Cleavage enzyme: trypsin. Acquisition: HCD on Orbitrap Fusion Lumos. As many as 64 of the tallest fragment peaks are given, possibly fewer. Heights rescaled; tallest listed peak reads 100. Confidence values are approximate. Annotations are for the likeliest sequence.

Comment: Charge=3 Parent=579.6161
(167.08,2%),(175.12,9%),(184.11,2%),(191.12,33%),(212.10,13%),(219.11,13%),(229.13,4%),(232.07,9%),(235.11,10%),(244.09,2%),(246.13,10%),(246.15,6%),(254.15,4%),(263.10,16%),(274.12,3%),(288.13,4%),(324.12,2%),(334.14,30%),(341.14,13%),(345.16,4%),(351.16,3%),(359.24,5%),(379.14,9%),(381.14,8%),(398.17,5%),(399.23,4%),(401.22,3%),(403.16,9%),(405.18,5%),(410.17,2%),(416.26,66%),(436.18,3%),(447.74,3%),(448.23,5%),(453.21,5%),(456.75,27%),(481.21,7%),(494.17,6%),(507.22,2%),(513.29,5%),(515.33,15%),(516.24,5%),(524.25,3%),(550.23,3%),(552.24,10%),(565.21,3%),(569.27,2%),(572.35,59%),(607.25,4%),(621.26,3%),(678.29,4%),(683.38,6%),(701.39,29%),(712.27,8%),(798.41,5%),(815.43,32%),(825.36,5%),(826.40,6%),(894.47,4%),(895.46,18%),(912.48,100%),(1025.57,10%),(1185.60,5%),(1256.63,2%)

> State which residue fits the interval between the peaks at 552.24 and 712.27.
Gap: 160.03 | Match: cysteine (C) with carbamidomethylation | Residue mass: 160.03

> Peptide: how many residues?
A total of 16 residues.

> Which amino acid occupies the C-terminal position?
That is arginine (R).

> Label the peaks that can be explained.
175.12 (y1), 246.15 (y2), 359.24 (y3), 416.26 (y4), 515.33 (y5), 572.35 (y6), 701.39 (y7), 815.43 (y8), 912.48 (y9), 456.75 (y9 2+), 1025.57 (y10), 513.29 (y10 2+), 1185.60 (y11), 1256.63 (y12), 219.11 (b2), 334.14 (b3), 481.21 (b4), 552.24 (b5), 712.27 (b6), 825.36 (b7), 229.13 (y2-NH3), 399.23 (y4-NH3), 683.38 (y7-H2O), 798.41 (y8-NH3), 894.47 (y9-H2O), 895.46 (y9-NH3), 447.74 (y9-H2O 2+), 448.23 (y9-NH3 2+), 191.12 (a2), 453.21 (a4), 524.25 (a5), 184.11 (internal PN-CO), 212.10 (internal PN), 232.07 (internal AC[Carbamidomethyl]), 235.11 (internal FD-CO), 244.09 (internal NE), 246.13 (internal C[Carbamidomethyl]L-CO), 263.10 (internal FD), 274.12 (internal C[Carbamidomethyl]L), 341.14 (internal PNE), 345.16 (internal AC[Carbamidomethyl]L), 379.14 (internal FAC[Carbamidomethyl]), 398.17 (internal PNEG), 410.17 (internal FDF), 494.17 (internal DFAC[Carbamidomethyl])

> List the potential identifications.
AFDFAC[Carbamidomethyl]LPNEGVGLAR
Confidence: 0.99

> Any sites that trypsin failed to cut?
There are none.